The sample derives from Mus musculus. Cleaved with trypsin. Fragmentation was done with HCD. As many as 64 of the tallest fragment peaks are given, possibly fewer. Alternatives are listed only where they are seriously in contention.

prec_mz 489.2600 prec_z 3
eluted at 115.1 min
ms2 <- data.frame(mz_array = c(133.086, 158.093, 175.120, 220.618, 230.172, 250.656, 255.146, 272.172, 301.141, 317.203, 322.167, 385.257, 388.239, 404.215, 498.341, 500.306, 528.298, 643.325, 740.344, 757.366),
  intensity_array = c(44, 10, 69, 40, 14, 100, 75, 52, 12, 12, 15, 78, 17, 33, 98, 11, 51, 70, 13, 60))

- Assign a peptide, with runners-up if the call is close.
  [+229.1629]-SAS[+79.9663]ADNLILPR - confident, 99%

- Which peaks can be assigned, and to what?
  498.341 is y4 | 385.257 is y3 | 255.146 is y2-NH3 | 643.325 is b5-H3PO4 | 175.120 is y1 | 757.366 is b6-H3PO4 | 272.172 is y2 | 528.298 is b4-H3PO4 | 388.239 is b2 | 230.172 is tag ion | 317.203 is b1 | 158.093 is y1-NH3

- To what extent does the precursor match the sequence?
  The m/z calculates to 489.2586, so the error is +2.8 ppm.

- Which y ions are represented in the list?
  y1, y2, y3 and y4.

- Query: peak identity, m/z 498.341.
  m/z 498.341: y4, the last 4 residues (ILPR), charge 1+.